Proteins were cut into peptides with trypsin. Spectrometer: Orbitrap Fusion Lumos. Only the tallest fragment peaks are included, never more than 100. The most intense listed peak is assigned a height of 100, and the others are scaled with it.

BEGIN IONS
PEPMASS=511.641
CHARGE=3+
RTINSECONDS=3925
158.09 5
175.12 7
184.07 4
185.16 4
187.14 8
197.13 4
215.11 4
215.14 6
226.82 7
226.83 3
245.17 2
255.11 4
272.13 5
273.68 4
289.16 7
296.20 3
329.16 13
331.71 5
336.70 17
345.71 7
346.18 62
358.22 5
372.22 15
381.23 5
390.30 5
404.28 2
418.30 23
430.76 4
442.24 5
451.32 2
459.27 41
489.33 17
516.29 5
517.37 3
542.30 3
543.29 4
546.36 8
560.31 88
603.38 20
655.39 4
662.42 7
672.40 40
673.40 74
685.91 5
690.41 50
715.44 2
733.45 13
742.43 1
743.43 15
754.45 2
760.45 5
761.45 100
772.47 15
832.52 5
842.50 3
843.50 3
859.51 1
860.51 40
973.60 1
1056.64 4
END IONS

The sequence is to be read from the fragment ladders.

For precursor m/z 511.641 and charge 3+: neutral mass 1531.901 Da.

y ions: C-terminus first, starting mass water plus a proton (19.018):
y1 175.12: +156.10 = R
y ion 289.16: +114.04 = tentatively N, or G + G
y ion 346.18: +57.02 = G
y ion 459.27: +113.09 = L/I
y ion 560.31: +101.04 = T
y ion 673.40: +113.09 = L/I
y ion 772.47: +99.07 = V
y ion 843.50: +71.03 = A
End of the y ladder to MH+: 689.41 = an unresolved gap

b ladder (N-terminus first), start = proton (1.007):
b1 418.30: +417.29 = L/I with the terminal +304.21
b2 489.33: +71.03 = A
b3 546.36: +57.03 = G
b4 603.38: +57.02 = G
b5 690.41: +87.03 = S
b6 761.45: +71.04 = A
b7 860.51: +99.06 = V
b8 973.60: +113.09 = L/I

These steps get as far as [TMTpro]-LAGGSAVLTLG<gap 114.04>R, leaving the gaps open. L is written for L/I.

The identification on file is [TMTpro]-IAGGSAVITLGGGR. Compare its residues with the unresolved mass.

114.04: GG, 114.043 by calculation
Total: 1531.901 Da calculated, 1531.901 Da from the precursor.

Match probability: 0.99
Assignments:
  761.45 b6
  560.31 y6
  673.40 y7
  346.18 y4
  690.41 b5
  459.27 y5
  860.51 b7
  672.40 b5-H2O
  418.30 b1
  603.38 b4
  489.33 b2
  772.47 y8
  743.43 b6-H2O
  329.16 y4-NH3
  733.45 a6
  187.14 internal IT-CO
  546.36 b3
  175.12 y1
  289.16 y3
  662.42 a5
  215.14 internal IT
  390.30 a1
  158.09 y1-NH3
  272.13 y3-NH3
  442.24 y5-NH3
  832.52 a7
  655.39 y7-H2O
  197.13 internal IT-H2O
  215.11 y2-NH3
  543.29 y6-NH3
  1056.64 b9-H2O
  843.50 y9
  842.50 b7-H2O
  542.30 y6-H2O
  754.45 y8-H2O
  973.60 b8